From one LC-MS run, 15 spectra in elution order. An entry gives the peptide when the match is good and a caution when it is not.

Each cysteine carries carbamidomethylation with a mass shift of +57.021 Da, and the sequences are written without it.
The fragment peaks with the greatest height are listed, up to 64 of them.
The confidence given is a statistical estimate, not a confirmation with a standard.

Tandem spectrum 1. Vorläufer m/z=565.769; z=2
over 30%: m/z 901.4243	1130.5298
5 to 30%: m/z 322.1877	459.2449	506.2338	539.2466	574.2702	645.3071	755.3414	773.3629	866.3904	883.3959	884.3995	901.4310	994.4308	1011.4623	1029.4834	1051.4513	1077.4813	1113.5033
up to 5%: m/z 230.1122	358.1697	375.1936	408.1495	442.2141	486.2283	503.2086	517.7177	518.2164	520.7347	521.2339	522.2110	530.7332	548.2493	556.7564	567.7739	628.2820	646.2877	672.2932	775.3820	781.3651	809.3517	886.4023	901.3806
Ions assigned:
m/z 322.1877: y2 +FR
m/z 459.2449: y3 +H
m/z 574.2702: y4 +D
m/z 645.3071: y5 +A
m/z 773.3629: y6 +Q
m/z 901.4243: y7 +Q
m/z 1029.4834: y8 +Q
m/z 230.1122: b2 +TQ
m/z 358.1697: b3 +Q
m/z 486.2283: b4 +Q
m/z 672.2932: b6 +AD
m/z 809.3517: b7 +H
m/z 442.2141: y3-NH3
m/z 628.2820: y5-NH3
m/z 884.3995: y7-NH3
m/z 1011.4623: y8-H2O
m/z 506.2338: y8-H2O++
m/z 556.7564: precursor-H2O++
m/z 1130.5298: precursor
Peptide call: TQQQADHFR
Match probability: 99%
Other contenders: none
Chemical formula: C47H71N17O16; Protein's organism: Akkermansia muciniphila; Neutral mass: 1129.523 Da

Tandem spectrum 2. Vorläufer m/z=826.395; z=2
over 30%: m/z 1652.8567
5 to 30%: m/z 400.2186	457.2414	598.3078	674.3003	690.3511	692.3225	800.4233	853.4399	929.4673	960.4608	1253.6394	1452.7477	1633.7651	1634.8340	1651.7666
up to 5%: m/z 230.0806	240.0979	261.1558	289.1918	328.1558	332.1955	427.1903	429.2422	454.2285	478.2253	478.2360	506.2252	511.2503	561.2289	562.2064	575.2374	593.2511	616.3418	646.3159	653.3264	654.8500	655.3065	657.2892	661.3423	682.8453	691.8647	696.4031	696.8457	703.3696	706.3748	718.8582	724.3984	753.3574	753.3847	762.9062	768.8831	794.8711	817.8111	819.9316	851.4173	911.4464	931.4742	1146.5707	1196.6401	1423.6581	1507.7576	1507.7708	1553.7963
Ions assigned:
m/z 332.1955: y3 +GQK
m/z 960.4608: y9
m/z 1146.5707: y11 +SV
m/z 655.3065: y12++ +Y
m/z 1423.6581: y13 +N
m/z 506.2252: b4
m/z 593.2511: b5 +S
m/z 692.3225: b6 +V
m/z 646.3159: y12-H2O++
m/z 575.2374: b5-H2O
m/z 478.2253: a4
m/z 1651.7666: precursor
Peptide call: IDNYSVPVDSTEGQK
Match probability: 90%
Other contenders: none
Chemical formula: C70H110N18O28; Protein's organism: Akkermansia muciniphila; Neutral mass: 1650.775 Da

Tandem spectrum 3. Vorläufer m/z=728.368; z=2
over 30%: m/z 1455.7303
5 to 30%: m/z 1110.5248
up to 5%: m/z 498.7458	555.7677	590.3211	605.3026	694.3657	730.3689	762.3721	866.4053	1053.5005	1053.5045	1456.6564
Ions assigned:
m/z 590.3211: y6
m/z 762.3721: y8 +GD
m/z 498.7458: y10++ +PH
m/z 1053.5045: y11 +G
m/z 1110.5248: y12 +G
m/z 555.7677: y12++
m/z 605.3026: y13++ +V
m/z 694.3657: b7
m/z 866.4053: b9 +GD
m/z 1455.7303: precursor
Peptide call: FVVGGPHGDSGLTGR
Match probability: 90%
Other contenders: none
Chemical formula: C63H98N20O20; Protein's organism: Akkermansia muciniphila; Neutral mass: 1454.721 Da

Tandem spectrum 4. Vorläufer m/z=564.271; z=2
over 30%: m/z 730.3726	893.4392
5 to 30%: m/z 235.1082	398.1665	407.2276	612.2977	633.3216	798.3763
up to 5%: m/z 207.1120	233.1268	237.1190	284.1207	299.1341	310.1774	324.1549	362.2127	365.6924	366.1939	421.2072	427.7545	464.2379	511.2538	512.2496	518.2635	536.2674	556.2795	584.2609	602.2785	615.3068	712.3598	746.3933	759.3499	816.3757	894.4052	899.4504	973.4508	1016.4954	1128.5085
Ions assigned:
m/z 310.1774: y2 +YK
m/z 407.2276: y3 +P
m/z 536.2674: y4 +E
m/z 633.3216: y5 +P
m/z 730.3726: y6 +P
m/z 365.6924: y6++
m/z 893.4392: y7 +Y
m/z 235.1082: b2 +AY
m/z 398.1665: b3 +Y
m/z 518.2635: y4-H2O
m/z 615.3068: y5-H2O
m/z 712.3598: y6-H2O
m/z 207.1120: a2
m/z 324.1549: int. PPE
m/z 421.2072: int. PPEP
Peptide call: AYYPPEPYK
Match probability: 99%
Other contenders: none
Chemical formula: C56H74N10O15; Protein's organism: Akkermansia muciniphila; Neutral mass: 1126.527 Da

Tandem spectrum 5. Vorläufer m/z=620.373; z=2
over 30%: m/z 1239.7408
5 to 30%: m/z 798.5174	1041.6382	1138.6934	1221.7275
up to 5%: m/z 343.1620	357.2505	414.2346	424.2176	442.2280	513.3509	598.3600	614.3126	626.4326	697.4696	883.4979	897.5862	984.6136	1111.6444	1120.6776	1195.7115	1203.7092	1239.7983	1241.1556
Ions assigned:
m/z 357.2505: y3 +PLK
m/z 513.3509: y4 +R
m/z 626.4326: y5 +I
m/z 697.4696: y6 +A
m/z 798.5174: y7 +T
m/z 897.5862: y8 +V
m/z 984.6136: y9 +S
m/z 1041.6382: y10 +G
m/z 1138.6934: y11 +P
m/z 343.1620: b4
m/z 442.2280: b5 +V
m/z 614.3126: b7 +TA
m/z 883.4979: b9 +IR
m/z 1120.6776: y11-H2O
m/z 424.2176: b5-H2O
m/z 414.2346: a5
m/z 1239.7408: precursor
Peptide call: TPGSVTAIRPLK
Match probability: 99%
Other contenders: none
Chemical formula: C55H98N16O16; Protein's organism: Akkermansia muciniphila; Neutral mass: 1238.731 Da

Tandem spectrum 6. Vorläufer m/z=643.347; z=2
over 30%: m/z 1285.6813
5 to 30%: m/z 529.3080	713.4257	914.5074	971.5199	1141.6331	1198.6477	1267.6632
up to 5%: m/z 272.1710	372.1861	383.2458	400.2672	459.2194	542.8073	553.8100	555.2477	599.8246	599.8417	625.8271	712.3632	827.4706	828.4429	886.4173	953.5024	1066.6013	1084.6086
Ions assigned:
m/z 272.1710: y2 +PR
m/z 1084.6086: y8
m/z 542.8073: y8++
m/z 1141.6331: y9 +G
m/z 1198.6477: y10 +G
m/z 599.8246: y10++
m/z 1066.6013: y8-H2O
m/z 1285.6813: precursor
Peptide call: SGGYRLSRHPR
Match probability: 90%
Other contenders: none
Chemical formula: C54H88N22O15; Neutral mass: 1284.679 Da

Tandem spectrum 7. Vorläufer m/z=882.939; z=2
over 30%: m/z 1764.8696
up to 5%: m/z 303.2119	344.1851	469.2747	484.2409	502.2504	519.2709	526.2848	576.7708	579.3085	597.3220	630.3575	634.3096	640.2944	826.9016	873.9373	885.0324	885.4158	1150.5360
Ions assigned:
m/z 303.2119: y2 +KR
m/z 634.3096: y5 +DTD
m/z 1150.5360: y10
m/z 640.2944: y11++ +E
m/z 597.3220: b6-H2O
m/z 873.9373: precursor-H2O++
m/z 1764.8696: precursor
Peptide call: IASITEPNGTFDTDKR
Match probability: 90%
Other contenders: none
Chemical formula: C75H121N21O28; Protein's organism: Akkermansia muciniphila; Neutral mass: 1763.863 Da

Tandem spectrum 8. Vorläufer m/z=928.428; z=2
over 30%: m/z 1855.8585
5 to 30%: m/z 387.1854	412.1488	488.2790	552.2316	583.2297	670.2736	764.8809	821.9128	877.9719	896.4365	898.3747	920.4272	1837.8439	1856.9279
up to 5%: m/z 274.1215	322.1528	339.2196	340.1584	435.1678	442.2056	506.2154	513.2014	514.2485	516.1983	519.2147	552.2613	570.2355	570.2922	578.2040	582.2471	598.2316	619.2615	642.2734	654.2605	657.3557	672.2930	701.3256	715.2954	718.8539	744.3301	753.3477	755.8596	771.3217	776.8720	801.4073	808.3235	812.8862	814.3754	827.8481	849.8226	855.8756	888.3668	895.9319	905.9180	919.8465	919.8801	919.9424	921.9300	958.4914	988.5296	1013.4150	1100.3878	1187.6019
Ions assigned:
m/z 488.2790: y4
m/z 958.4914: y8
m/z 1187.6019: y10 +TQ
m/z 412.1488: b3 +YM[Oxidation]T
m/z 598.2316: b4 +W
m/z 898.3747: b7 +ATQ
m/z 764.8809: y13-NH3++
m/z 570.2355: a4
m/z 896.4365: precursor-CH4SO++
m/z 1855.8585: precursor
Peptide call: YM[Oxidation]TWATQNDQLQNVK
Match probability: 90%
Other contenders: none
Chemical formula: C80H122N22O27S; Protein's organism: Akkermansia muciniphila; Neutral mass: 1854.841 Da

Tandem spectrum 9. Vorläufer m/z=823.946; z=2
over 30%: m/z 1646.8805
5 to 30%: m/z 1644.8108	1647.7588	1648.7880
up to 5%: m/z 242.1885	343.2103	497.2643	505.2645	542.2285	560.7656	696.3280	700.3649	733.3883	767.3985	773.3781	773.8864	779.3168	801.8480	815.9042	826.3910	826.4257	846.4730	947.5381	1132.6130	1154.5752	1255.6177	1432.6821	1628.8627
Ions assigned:
m/z 343.2103: y3 +PAR
m/z 733.3883: y6 +NLY
m/z 846.4730: y7 +L
m/z 947.5381: y8 +T
m/z 1132.6130: y10 +GQ
m/z 767.3985: y14++
m/z 242.1885: b2 +LK
m/z 700.3649: b7
m/z 497.2643: b5-H2O
m/z 1646.8805: precursor
Peptide call: LKDSAGQTLNLYPAR
Match probability: 90%
Other contenders: none
Chemical formula: C72H119N21O23; Protein's organism: Akkermansia muciniphila; Neutral mass: 1645.877 Da

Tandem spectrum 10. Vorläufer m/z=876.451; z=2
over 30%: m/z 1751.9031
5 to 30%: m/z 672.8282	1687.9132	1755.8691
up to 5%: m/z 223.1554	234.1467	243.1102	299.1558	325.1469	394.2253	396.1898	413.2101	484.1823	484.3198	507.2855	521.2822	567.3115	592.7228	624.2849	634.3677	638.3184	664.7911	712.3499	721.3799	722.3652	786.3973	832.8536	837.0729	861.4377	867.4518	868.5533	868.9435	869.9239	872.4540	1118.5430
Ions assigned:
m/z 484.3198: y4
m/z 1118.5430: y10
m/z 521.2822: b5
m/z 634.3677: b6 +I
m/z 223.1554: a2
m/z 867.4518: precursor-H2O++
m/z 1751.9031: precursor
Peptide call: HLAAQIGTDM[Oxidation]VDIVPR
Match probability: 60%
Other contenders: none
Neutral mass: 1750.887 Da

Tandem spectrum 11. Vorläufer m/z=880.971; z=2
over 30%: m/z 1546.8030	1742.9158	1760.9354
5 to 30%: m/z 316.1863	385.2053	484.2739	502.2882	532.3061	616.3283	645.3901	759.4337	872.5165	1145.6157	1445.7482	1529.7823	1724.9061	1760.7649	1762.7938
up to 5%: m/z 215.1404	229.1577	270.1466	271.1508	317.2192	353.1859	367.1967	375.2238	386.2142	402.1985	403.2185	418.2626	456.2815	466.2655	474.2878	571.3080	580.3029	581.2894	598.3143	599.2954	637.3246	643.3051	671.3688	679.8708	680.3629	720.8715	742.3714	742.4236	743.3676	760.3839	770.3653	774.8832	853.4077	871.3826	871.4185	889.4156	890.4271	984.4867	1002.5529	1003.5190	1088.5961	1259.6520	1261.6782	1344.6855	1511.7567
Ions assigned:
m/z 317.2192: y3 +GLK
m/z 418.2626: y4 +T
m/z 532.3061: y5 +N
m/z 645.3901: y6 +L
m/z 759.4337: y7 +N
m/z 872.5165: y8 +L
m/z 1088.5961: y10 +SE
m/z 1145.6157: y11 +G
m/z 1259.6520: y12 +N
m/z 679.8708: y13++ +V
m/z 1445.7482: y14 +S
m/z 1546.8030: y15 +T
m/z 215.1404: b2 +TI
m/z 316.1863: b3 +T
m/z 403.2185: b4 +S
m/z 502.2882: b5 +V
m/z 616.3283: b6 +N
m/z 760.3839: b8 +GS
m/z 889.4156: b9 +E
m/z 1529.7823: y15-NH3
m/z 385.2053: b4-H2O
m/z 484.2739: b5-H2O
m/z 598.3143: b6-H2O
m/z 599.2954: b6-NH3
m/z 742.3714: b8-H2O
m/z 743.3676: b8-NH3
m/z 871.4185: b9-H2O
m/z 984.4867: b10-H2O
m/z 375.2238: a4
m/z 474.2878: a5
m/z 1760.9354: precursor
m/z 402.1985: int. TSVN
Peptide call: TITSVNGSELNLNTGLK
Match probability: 99%
Other contenders: none
Chemical formula: C74H129N21O28; Protein's organism: Akkermansia muciniphila; Neutral mass: 1759.927 Da

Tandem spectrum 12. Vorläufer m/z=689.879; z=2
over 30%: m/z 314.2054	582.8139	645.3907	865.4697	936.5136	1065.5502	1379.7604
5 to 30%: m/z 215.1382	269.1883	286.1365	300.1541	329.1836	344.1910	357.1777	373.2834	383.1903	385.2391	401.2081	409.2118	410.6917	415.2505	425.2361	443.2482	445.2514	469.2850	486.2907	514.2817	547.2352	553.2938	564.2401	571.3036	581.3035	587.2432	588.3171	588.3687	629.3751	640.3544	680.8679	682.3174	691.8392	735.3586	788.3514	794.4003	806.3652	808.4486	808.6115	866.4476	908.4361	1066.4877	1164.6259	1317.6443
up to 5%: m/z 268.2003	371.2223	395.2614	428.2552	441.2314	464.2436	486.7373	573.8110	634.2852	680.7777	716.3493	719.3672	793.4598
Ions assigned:
m/z 373.2834: y3 +LLK
m/z 588.3687: y5 +SQ
m/z 645.3907: y6 +G
m/z 808.4486: y7 +Y
m/z 865.4697: y8 +G
m/z 936.5136: y9 +A
m/z 1065.5502: y10 +E
m/z 1164.6259: y11 +V
m/z 582.8139: y11++
m/z 215.1382: b2 +TL
m/z 314.2054: b3 +V
m/z 443.2482: b4 +E
m/z 514.2817: b5 +A
m/z 571.3036: b6 +G
m/z 573.8110: y11-H2O++
m/z 425.2361: b4-H2O
m/z 553.2938: b6-H2O
m/z 716.3493: b7-H2O
m/z 415.2505: a4
m/z 486.2907: a5
m/z 680.8679: precursor-H2O++
m/z 300.1541: int. VEA
m/z 357.1777: int. VEAG
Peptide call: TLVEAGYGSQLLK
Match probability: 99%
Other contenders: none
Chemical formula: C62H103N15O20; Protein's organism: Akkermansia muciniphila; Neutral mass: 1377.743 Da

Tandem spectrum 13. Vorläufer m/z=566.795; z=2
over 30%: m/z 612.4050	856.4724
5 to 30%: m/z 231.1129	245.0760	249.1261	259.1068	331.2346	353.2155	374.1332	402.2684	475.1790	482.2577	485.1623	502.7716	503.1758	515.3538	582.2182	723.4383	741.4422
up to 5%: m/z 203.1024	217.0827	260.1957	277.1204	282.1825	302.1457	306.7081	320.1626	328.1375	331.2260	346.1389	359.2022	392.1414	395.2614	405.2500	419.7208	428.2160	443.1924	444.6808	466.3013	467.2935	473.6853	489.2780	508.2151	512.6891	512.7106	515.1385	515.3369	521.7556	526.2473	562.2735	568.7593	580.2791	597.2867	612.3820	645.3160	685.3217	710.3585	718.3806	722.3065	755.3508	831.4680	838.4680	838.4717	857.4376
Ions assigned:
m/z 260.1957: y2 +LK
m/z 331.2346: y3 +A
m/z 402.2684: y4 +A
m/z 515.3538: y5 +L
m/z 612.4050: y6 +P
m/z 306.7081: y6++
m/z 741.4422: y7 +E
m/z 856.4724: y8 +D
m/z 277.1204: b2 +EF
m/z 392.1414: b3 +D
m/z 723.4383: y7-H2O
m/z 838.4680: y8-H2O
m/z 259.1068: b2-H2O
m/z 374.1332: b3-H2O
m/z 503.1758: b4-H2O
m/z 249.1261: a2
m/z 217.0827: int. DE-CO
m/z 245.0760: int. DE
m/z 282.1825: int. PLA
m/z 353.2155: int. PLAA
m/z 466.3013: int. PLAAL
Peptide call: EFDEPLAALK
Match probability: 99%
Other contenders: none
Chemical formula: C52H81N11O17; Protein's organism: Akkermansia muciniphila; Neutral mass: 1131.575 Da

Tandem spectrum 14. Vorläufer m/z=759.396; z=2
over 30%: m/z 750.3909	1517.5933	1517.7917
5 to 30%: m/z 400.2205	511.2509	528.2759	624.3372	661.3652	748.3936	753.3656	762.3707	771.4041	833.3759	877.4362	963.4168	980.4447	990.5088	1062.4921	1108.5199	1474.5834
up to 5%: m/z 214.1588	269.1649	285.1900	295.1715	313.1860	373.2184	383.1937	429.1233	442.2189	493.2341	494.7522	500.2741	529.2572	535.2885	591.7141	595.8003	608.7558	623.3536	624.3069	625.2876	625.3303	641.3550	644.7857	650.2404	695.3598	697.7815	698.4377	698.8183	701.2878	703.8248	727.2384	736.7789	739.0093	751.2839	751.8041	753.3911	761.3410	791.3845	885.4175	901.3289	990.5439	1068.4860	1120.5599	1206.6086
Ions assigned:
m/z 661.3652: y5
m/z 748.3936: y6 +S
m/z 877.4362: y7 +E
m/z 990.5088: y8 +L
m/z 695.3598: y12++
m/z 313.1860: b3 +QLA
m/z 400.2205: b4 +S
m/z 528.2759: b5 +Q
m/z 641.3550: b6 +L
m/z 295.1715: b3-H2O
m/z 383.1937: b4-NH3
m/z 511.2509: b5-NH3
m/z 623.3536: b6-H2O
m/z 624.3372: b6-NH3
m/z 753.3656: b7-NH3
m/z 214.1588: a2
m/z 285.1900: a3
m/z 750.3909: precursor-H2O++
m/z 1517.7917: precursor
Peptide call: QLASQLESPEFLR
Match probability: 99%
Other contenders: none
Chemical formula: C67H108N18O22; Protein's organism: Akkermansia muciniphila; Neutral mass: 1516.777 Da

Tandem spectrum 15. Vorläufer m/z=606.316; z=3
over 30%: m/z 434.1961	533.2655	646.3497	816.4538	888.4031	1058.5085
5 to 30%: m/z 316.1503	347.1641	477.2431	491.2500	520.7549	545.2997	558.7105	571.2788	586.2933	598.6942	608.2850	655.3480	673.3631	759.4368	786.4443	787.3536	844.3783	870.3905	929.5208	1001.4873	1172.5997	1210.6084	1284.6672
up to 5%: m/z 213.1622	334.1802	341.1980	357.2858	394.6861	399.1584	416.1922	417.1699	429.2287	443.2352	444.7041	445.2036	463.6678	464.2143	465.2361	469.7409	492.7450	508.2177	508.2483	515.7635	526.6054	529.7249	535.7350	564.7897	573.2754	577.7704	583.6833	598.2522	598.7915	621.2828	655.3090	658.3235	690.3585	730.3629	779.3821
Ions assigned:
m/z 347.1641: y3 +GDR
m/z 434.1961: y4 +S
m/z 533.2655: y5 +V
m/z 646.3497: y6 +L
m/z 759.4368: y7 +I
m/z 816.4538: y8 +G
m/z 571.2788: b5
m/z 787.3536: b7 +TD
m/z 888.4031: b8 +T
m/z 444.7041: b8++
m/z 1001.4873: b9 +L
m/z 1058.5085: b10 +G
m/z 586.2933: b11++ +I
m/z 1284.6672: b12 +L
m/z 416.1922: y4-H2O
m/z 417.1699: y4-NH3
m/z 564.7897: y11-NH3++
m/z 655.3090: b6-NH3
m/z 870.3905: b8-H2O
m/z 520.7549: b10-H2O++
Peptide call: GRDIETDTLGILVSGDR
Match probability: 99%
Other contenders: none
Chemical formula: C75H129N23O29; Protein's organism: Akkermansia muciniphila; Neutral mass: 1815.926 Da

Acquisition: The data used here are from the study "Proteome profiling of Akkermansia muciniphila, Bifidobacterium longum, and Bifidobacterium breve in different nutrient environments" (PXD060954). The sample was obtained from Akkermansia muciniphila ATCC BAA-835. Sample details: strain: ATCC BAA-835; treatment: monoculture; medium: BHI base medium; material: cell pellet; time: 24 h. Enzymatic digestion was performed using trypsin. The peptides were measured on timsTOF Pro.